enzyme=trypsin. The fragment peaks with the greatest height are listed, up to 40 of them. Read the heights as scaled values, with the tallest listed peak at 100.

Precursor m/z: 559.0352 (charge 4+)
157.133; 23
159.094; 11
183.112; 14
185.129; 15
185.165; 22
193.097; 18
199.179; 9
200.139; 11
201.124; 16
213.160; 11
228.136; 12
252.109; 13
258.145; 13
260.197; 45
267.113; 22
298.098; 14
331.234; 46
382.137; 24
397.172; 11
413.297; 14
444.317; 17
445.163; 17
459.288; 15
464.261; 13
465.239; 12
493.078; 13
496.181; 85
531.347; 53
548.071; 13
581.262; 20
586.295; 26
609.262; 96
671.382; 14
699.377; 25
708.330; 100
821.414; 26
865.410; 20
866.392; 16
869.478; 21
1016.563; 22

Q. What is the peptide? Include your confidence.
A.
- DEHNLVIVC[Carbamidomethyl]HFSNHSIALK 99%

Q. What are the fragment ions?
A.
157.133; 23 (internal IA-CO)
159.094; 11 (unassigned)
183.112; 14 (internal SI-H2O)
185.129; 15 (internal IA)
185.165; 22 (internal LV-CO)
193.097; 18 (unassigned)
199.179; 9 (unassigned)
200.139; 11 (internal NL-CO)
201.124; 16 (internal SI)
213.160; 11 (internal LV)
228.136; 12 (internal NL)
252.109; 13 (internal HN)
258.145; 13 (unassigned)
260.197; 45 (y2)
267.113; 22 (unassigned)
298.098; 14 (internal C[Carbamidomethyl]H)
331.234; 46 (y3)
382.137; 24 (b3)
397.172; 11 (unassigned)
413.297; 14 (unassigned)
444.317; 17 (y4)
445.163; 17 (internal C[Carbamidomethyl]HF)
459.288; 15 (unassigned)
464.261; 13 (internal HNLV)
465.239; 12 (unassigned)
493.078; 13 (unassigned)
496.181; 85 (b4)
531.347; 53 (y5)
548.071; 13 (unassigned)
581.262; 20 (unassigned)
586.295; 26 (unassigned)
609.262; 96 (b5)
671.382; 14 (unassigned)
699.377; 25 (unassigned)
708.330; 100 (b6)
821.414; 26 (b7)
865.410; 20 (unassigned)
866.392; 16 (unassigned)
869.478; 21 (y8)
1016.563; 22 (y9)

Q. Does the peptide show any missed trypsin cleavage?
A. No site was missed.

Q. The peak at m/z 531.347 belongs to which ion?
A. The ion observed at m/z 531.347 is y5. It represents the last 5 residues (SIALK), charge 1+.

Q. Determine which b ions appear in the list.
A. b3, b4, b5, b6 and b7.